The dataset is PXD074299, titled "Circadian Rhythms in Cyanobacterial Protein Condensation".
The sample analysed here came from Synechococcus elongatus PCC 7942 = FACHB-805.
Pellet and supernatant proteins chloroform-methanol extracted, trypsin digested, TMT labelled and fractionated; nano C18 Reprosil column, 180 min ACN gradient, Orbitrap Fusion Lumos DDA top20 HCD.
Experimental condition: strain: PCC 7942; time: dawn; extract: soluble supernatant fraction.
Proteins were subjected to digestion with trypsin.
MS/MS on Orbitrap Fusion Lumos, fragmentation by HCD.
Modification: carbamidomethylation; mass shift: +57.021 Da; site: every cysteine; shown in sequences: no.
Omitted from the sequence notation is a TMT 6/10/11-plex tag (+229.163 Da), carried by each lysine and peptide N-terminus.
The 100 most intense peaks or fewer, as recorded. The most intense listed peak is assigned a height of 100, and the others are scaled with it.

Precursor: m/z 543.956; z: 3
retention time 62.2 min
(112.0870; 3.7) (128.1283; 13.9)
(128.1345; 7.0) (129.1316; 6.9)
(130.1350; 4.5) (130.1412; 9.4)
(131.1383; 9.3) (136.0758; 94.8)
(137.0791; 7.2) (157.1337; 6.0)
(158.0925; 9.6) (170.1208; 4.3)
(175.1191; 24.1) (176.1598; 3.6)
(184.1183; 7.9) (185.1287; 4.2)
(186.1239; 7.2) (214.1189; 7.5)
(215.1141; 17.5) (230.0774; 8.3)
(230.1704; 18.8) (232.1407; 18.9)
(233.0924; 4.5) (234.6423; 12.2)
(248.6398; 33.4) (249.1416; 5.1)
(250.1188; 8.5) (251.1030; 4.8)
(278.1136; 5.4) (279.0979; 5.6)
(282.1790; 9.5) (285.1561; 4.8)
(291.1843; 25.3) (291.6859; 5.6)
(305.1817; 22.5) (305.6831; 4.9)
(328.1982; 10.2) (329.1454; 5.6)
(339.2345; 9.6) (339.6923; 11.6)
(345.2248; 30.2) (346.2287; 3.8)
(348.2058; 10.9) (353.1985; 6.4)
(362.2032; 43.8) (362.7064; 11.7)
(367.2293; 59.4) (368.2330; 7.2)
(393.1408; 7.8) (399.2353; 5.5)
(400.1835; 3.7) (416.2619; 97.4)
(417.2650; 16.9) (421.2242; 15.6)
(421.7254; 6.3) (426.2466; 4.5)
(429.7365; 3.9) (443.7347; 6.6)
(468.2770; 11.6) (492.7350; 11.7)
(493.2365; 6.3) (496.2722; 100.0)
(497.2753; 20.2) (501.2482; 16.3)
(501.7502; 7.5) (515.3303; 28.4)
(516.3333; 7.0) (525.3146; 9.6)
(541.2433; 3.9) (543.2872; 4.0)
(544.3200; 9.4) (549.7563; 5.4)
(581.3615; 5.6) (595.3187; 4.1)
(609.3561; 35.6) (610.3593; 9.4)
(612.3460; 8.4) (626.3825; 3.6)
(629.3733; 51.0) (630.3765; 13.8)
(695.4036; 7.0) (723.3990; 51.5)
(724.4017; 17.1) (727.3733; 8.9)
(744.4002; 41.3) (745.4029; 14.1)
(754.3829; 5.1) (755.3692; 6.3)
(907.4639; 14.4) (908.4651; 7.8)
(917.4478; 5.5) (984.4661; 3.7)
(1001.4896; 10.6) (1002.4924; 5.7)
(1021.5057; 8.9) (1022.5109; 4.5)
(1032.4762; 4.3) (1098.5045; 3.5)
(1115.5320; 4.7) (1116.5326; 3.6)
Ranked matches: {"HELNYDNVALGR": "near certain"}
Modified residues: only the fixed ones | Calculated mass: 1628.8474 Da | Intensity explained: 88% | Backbone bonds with an ion: 11 of 11 | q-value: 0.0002 | From protein: NAD(P)H-quinone oxidoreductase subunit I (ndhI, Q31NJ5) | Species: Synechococcus elongatus | Residues the ladder does not order: none
Ions assigned:
ion	m/z
R-NH3 immonium	112.0870
reporter	128.1283
reporter	128.1345
reporter	129.1316
reporter	130.1350
reporter	130.1412
reporter	131.1383
Y immonium	136.0758
Y immonium 13C	137.0791
int AL-CO	157.1337
y1-NH3	158.0925
y1	175.1191
b1++	184.1183
int AL	185.1287
int NV-CO	186.1239
int NV	214.1189
y2-NH3	215.1141
int DN	230.0774
whole tag	230.1704
y2	232.1407
b2++	248.6398
b2++ 13C	249.1416
int NY-CO	250.1188
int YD-CO	251.1030
int NY	278.1136
int YD	279.0979
int NVA	285.1561
b3++	305.1817
b3++ 13C	305.6831
y3-NH3	328.1982
int DNV	329.1454
a1	339.2345
y3	345.2248
y3 13C	346.2287
b4-H2O++	353.1985
b4++	362.2032
b4++ 13C	362.7064
b1	367.2293
b1 13C	368.2330
int NYD	393.1408
y4-NH3	399.2353
int DNVA	400.1835
y4	416.2619
y4 13C	417.2650
b5++	443.7347
a2	468.2770
b6-NH3++	492.7350
b6-NH3++ 13C	493.2365
b2	496.2722
b2 13C	497.2753
b6++	501.2482
b6++ 13C	501.7502
y5	515.3303
y5 13C	516.3333
b7-NH3++	549.7563
a3	581.3615
b3	609.3561
b3 13C	610.3593
y6-NH3	612.3460
y6	629.3733
y6 13C	630.3765
a4	695.4036
b4	723.3990
b4 13C	724.4017
y7-NH3	727.3733
y7	744.4002
y7 13C	745.4029
y8	907.4639
y8 13C	908.4651
b6-NH3	984.4661
b6	1001.4896
b6 13C	1002.4924
y9	1021.5057
y9 13C	1022.5109
b7-NH3	1098.5045
b7	1115.5320
b7 13C	1116.5326